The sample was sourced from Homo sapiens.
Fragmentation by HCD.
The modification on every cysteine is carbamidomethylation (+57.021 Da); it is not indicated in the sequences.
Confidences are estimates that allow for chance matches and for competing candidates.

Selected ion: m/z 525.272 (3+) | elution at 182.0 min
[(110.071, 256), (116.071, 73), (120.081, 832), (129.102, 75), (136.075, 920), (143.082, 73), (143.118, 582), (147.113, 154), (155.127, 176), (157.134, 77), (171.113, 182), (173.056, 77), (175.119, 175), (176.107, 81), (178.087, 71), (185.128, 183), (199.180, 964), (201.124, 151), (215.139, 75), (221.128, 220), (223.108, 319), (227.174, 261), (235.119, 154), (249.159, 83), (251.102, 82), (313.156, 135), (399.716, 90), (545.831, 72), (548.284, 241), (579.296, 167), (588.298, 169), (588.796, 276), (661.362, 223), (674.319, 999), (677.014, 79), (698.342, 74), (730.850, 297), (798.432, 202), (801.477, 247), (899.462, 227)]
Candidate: LLGN(deam)EFTHLEFPR
How sure: 99%
PTMs: deamidation on N4 | Protein match: Protein phosphatase 1H (PPM1H, Q9ULR3) | Observed mass: 1572.794 Da
Fragment matches:
674.32  y11++
199.18  a2
120.08  Imm-F
143.12  internal-LG-CO
730.85  y12++
227.17  b2
110.07  Imm-H
548.28  y4
899.46  y7
661.36  y5
798.43  y6
171.11  internal-LG
175.12  y1
588.30  y9++
579.30  y9-H2O++
399.72  y6++
173.06  internal-GN(deam)